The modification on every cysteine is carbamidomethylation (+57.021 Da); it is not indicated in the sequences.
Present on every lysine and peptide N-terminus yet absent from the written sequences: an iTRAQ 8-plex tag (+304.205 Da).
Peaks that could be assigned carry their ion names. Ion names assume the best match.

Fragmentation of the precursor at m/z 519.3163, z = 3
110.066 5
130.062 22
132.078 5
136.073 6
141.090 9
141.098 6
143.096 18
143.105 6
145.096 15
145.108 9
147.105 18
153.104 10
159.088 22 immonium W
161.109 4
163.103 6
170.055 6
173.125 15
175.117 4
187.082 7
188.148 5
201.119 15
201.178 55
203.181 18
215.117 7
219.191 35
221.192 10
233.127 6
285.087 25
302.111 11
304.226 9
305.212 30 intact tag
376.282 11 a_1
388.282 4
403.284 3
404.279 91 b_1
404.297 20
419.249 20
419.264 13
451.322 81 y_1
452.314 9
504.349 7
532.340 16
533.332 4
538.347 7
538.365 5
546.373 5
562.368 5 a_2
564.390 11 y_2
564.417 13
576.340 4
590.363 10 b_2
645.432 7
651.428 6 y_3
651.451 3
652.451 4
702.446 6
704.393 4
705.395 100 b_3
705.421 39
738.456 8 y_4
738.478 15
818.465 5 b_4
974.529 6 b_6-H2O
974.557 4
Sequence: VWDISSLK - secure, 99%
Modified residues: only the fixed ones | Elemental formula: C58[13C]14H118N16[15N]2O19 | Monoisotopic mass: 1554.9231 Da | Error: +2.5 ppm | Explained intensity: 40% | Observed mass: 1554.927 Da | Order not fixed by the main ion series: none

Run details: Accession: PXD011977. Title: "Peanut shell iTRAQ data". The sample under study is from Arachis hypogaea. Recorded for this sample: run type: fraction series; material: shell; extract: high-pH reversed-phase peptide fraction; itraq channels: mixed treatment conditions. The digesting enzyme was trypsin. Source instrument: TripleTOF 5600.